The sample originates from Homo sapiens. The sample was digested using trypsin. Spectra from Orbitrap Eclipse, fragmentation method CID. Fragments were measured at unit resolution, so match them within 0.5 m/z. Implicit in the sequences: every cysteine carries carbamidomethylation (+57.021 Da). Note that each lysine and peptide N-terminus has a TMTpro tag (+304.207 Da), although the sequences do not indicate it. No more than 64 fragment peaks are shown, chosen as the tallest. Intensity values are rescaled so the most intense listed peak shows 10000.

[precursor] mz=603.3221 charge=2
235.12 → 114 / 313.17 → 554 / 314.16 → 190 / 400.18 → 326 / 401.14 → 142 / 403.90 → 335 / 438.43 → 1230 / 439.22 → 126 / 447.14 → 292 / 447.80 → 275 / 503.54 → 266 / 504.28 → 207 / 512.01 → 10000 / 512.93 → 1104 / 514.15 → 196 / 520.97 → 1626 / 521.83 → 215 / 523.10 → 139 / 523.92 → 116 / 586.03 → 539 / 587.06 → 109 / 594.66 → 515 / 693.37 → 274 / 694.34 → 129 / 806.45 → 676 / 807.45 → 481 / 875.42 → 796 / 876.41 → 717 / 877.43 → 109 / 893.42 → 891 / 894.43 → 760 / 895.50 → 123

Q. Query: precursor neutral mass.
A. 1204.630 Da, from (m/z − 1.00728) × 2.

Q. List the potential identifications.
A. DTTALSFF (very high, 98%)

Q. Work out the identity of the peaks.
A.
y2 313.17
y3 400.18
b4 693.37
b5 806.45
b6 893.42
b2-NH3 504.28
b6-H2O 875.42
b4 13C 694.34

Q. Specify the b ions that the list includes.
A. b4, b5 and b6.

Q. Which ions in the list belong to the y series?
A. y2 and y3.

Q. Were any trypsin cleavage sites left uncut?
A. There are none.